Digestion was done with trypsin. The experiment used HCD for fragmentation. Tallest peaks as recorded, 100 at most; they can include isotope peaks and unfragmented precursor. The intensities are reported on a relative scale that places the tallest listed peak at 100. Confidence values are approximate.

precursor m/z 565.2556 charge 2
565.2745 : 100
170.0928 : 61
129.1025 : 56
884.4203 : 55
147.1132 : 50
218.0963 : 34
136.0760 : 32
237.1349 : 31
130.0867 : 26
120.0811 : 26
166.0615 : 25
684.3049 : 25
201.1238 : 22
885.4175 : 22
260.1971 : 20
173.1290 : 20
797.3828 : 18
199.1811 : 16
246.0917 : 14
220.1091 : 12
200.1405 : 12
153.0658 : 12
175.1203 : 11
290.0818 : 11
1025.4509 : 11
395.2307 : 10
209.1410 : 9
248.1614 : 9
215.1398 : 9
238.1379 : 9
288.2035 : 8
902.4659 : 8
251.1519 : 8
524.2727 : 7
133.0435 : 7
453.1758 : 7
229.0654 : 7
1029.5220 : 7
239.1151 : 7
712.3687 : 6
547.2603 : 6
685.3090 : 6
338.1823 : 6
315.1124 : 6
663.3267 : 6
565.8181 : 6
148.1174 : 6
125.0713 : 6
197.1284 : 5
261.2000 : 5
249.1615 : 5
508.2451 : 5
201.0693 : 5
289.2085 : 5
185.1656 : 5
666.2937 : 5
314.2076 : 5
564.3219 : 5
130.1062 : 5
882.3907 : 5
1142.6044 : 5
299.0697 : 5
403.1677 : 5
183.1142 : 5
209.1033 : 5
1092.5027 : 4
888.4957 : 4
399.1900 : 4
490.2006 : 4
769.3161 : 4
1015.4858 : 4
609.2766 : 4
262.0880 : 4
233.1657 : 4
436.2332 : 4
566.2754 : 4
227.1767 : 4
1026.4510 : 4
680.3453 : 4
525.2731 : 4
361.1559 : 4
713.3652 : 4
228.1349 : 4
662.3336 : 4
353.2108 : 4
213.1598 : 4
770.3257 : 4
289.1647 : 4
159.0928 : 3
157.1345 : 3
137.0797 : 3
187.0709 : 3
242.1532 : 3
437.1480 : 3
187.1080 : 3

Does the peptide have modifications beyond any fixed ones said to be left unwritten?
Yes, namely carbamidomethylation on C5.

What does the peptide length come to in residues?
Length: 9 residues.

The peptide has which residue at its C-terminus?
K = lysine.

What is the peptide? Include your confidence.
1. NMSIC[Carbamidomethyl]EFTK, very high, 99%

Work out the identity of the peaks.
imm. F 120.0811, y1-18 129.1025, y1-17 130.0867, y1-18 iso1 130.1062, imm. C(cam) 133.0435, y1 147.1132, y1 iso1 148.1174, a2 218.0963, b2-17 229.0654, b2 246.0917, y2 248.1614, b3-18 315.1124, int. SIC[Carbamidomethyl] 361.1559, y3 395.2307, int. IC[Carbamidomethyl]E 403.1677, int. C[Carbamidomethyl]EF 437.1480, int. SIC[Carbamidomethyl]E 490.2006, y4 524.2727, y4 iso1 525.2731, y5-18 666.2937, y5 684.3049, y5 iso1 685.3090, y6 797.3828, y7 884.4203, y7 iso1 885.4175

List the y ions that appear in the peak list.
y1, y2, y3, y4, y5, y6 and y7.